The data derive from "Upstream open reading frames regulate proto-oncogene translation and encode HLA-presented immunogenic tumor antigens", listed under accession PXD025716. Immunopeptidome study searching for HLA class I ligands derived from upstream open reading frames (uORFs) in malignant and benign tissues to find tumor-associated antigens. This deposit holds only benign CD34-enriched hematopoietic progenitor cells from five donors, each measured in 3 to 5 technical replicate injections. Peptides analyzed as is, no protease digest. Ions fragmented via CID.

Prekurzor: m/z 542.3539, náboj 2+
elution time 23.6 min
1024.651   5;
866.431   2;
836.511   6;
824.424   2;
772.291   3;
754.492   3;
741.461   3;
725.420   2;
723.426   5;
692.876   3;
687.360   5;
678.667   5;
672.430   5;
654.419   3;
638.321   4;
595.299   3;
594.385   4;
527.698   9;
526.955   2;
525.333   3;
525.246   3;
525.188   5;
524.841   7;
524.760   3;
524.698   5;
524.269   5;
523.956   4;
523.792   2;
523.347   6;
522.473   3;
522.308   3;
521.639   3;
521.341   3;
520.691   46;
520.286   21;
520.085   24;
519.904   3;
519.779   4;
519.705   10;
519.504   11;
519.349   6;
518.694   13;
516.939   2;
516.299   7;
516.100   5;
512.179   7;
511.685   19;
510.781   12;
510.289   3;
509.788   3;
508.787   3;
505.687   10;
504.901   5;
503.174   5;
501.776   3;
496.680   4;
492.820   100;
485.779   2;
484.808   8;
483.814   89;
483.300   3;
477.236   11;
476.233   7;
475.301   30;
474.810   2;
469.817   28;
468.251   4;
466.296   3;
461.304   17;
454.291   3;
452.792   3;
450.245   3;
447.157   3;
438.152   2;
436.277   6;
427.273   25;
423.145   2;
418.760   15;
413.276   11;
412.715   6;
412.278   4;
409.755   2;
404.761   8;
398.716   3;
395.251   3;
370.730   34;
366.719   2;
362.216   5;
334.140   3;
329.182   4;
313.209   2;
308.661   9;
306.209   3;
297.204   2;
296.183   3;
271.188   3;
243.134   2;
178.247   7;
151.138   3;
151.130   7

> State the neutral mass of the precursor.
1082.693 Da, which is the difference m/z − 1.00728 multiplied by 2.

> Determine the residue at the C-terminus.
Valine, written V.

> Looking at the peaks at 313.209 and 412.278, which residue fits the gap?
The spacing comes out at 99.069. That corresponds to valine (V), residue mass 99.068.

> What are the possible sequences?
- RRVKAELLV (almost certain, 99%)

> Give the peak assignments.
672.430: y6, 313.209: b2 +RR, 412.278: b3 +V, 306.209: b5^2+ +KA, 370.730: b6^2+ +E, 427.273: b7^2+ +L, 483.814: b8^2+ +L, 654.419: y6-H2O, 296.183: b2-NH3, 395.251: b3-NH3, 523.347: b4-NH3, 594.385: b5-NH3, 297.204: b5-H2O^2+, 723.426: b6-NH3, 362.216: b6-NH3^2+, 836.511: b7-NH3, 418.760: b7-NH3^2+, 474.810: b8-H2O^2+, 475.301: b8-NH3^2+, 329.182: internal KAE

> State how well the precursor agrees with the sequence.
m/z (calc) = 542.3535; error = +0.8 ppm.